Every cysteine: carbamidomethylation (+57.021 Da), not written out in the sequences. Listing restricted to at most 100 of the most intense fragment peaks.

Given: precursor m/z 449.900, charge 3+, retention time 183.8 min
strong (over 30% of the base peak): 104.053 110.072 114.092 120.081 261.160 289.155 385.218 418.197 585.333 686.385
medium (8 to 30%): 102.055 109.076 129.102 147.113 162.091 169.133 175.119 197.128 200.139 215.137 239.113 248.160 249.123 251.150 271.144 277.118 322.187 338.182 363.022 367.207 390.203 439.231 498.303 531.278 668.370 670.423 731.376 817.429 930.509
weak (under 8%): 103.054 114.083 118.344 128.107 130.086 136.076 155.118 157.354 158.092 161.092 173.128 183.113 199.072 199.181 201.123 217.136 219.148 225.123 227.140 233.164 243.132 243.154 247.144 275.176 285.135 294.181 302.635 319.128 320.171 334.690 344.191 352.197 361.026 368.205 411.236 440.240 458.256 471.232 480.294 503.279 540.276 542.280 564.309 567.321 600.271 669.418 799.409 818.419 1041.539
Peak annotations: [(147.113, "y1"), (248.160, "y2"), (385.218, "y3"), (498.303, "y4"), (585.333, "y5"), (686.385, "y6"), (817.429, "y7"), (930.509, "y8"), (289.155, "b2"), (418.197, "b3"), (531.278, "b4"), (129.102, "y1-H2O"), (130.086, "y1-NH3"), (367.207, "y3-H2O"), (480.294, "y4-H2O"), (567.321, "y5-H2O"), (668.370, "y6-H2O"), (334.690, "y6-H2O^2"), (799.409, "y7-H2O"), (1041.539, "y9-H2O"), (271.144, "b2-H2O"), (114.092, "a1"), (261.160, "a2"), (390.203, "a3"), (173.128, "int(SL-CO)"), (183.113, "int(SL-H2O)"), (201.123, "int(SL)"), (225.123, "int(EL-H2O)"), (239.113, "int(HT)"), (243.132, "int(EL)"), (249.123, "int(FE-CO)"), (251.150, "int(LH)"), (277.118, "int(FE)"), (320.171, "int(SLH-H2O)"), (338.182, "int(SLH)"), (352.197, "int(LHT)"), (439.231, "int(TSLH)"), (102.055, "Imm-E"), (104.053, "Imm-M"), (110.072, "Imm-H"), (120.081, "Imm-F")]
First choice: [Acetyl]-VFELMTSLHTK
Probability correct: 90%
Formula: C61H98N14O18S | Matched intensity: 77% | Backbone bonds with an ion: 9 of 10 | Precursor neutral mass: 1346.678 Da | Order taken from the database: V1-F2

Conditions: Species of origin: Homo sapiens. Recorded for this sample: strain: OVISE; material: cultured cells; genotype: ARID1A mutant with tet-inducible wild-type ARID1A; treatment: doxycycline (ARID1A induction); dose: 1 µg/ml; time: 96 h; medium: RPMI 1640 with 10% fetal calf serum. For digestion, trypsin was used. The method of fragmentation was HCD.